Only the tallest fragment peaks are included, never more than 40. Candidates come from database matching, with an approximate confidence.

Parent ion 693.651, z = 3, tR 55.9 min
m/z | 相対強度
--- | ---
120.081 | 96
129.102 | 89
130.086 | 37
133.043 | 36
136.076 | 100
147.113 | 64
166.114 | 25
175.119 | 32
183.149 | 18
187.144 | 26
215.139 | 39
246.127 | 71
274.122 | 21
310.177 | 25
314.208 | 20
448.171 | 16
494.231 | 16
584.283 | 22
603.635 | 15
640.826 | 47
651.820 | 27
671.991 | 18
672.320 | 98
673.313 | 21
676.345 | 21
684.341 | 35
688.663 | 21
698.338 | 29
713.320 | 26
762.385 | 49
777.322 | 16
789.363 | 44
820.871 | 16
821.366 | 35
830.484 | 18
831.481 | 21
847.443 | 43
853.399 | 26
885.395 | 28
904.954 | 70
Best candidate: RM(ox)DGSVN(deam)FYRPWDQYK - moderate
Identified fragments: [(147.113, "y1+"), (310.177, "y2+"), (651.820, "y9++"), (777.322, "b7+"), (821.366, "b13++"), (885.395, "b14++"), (129.102, "y1-H2O+"), (130.086, "y1-NH3+"), (713.320, "b7-CH4SO+"), (672.320, "precursor-CH4SO+++"), (120.081, "immonium F"), (136.076, "immonium Y")]

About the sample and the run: The sample under study is from Dicentrarchus labrax. The study characterises the serum proteome of European sea bass by shotgun proteomics and compares serum from fish vaccinated against red-spotted grouper nervous necrosis nodavirus (RGNNV) with serum from unvaccinated fish. Recorded for this sample: material: blood serum. Protein cleavage by trypsin. The experiment used Orbitrap Exploris 480 as its mass spectrometer.